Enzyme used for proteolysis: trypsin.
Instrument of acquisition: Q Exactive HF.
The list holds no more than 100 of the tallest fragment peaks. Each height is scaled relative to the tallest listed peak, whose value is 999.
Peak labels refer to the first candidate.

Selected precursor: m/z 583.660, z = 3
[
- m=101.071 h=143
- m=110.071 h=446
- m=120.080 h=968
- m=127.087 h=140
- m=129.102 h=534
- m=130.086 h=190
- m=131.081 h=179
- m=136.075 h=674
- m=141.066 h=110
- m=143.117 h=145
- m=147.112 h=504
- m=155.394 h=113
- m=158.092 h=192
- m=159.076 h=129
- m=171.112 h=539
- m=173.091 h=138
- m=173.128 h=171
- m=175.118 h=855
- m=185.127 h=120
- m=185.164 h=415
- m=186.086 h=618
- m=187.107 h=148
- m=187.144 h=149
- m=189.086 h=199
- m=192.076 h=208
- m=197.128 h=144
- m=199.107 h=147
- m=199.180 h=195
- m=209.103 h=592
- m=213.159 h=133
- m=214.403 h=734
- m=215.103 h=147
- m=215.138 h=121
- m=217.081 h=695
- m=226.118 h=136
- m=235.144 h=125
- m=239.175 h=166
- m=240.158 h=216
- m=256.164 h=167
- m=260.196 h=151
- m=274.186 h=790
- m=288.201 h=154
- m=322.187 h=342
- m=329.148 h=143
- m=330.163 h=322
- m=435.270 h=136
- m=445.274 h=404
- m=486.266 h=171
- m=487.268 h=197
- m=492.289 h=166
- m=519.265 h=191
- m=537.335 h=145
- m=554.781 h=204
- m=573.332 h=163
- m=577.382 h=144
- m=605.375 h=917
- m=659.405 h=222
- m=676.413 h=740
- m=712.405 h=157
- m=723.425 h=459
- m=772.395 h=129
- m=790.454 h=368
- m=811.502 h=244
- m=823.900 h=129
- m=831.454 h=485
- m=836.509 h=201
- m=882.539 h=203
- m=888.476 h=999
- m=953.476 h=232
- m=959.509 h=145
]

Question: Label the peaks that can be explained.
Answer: 888.476 (y9), 605.375 (b6), 676.413 (b7), 186.086 (int. AGG), 209.103 (b2), 129.102 (y1-18), 147.112 (y1), 831.454 (y8), 110.071 (immonium H), 445.274 (y4), 790.454 (b8), 322.187 (b3), 330.163 (int. DTI), 659.405 (y6), 130.086 (y1-17), 492.289 (b5), 260.196 (y2), 959.509 (y10), 577.382 (a6), 435.270 (b4)

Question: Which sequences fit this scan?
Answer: AHILGLANAGGDTINAIK
How sure: high
Competing matches: none in contention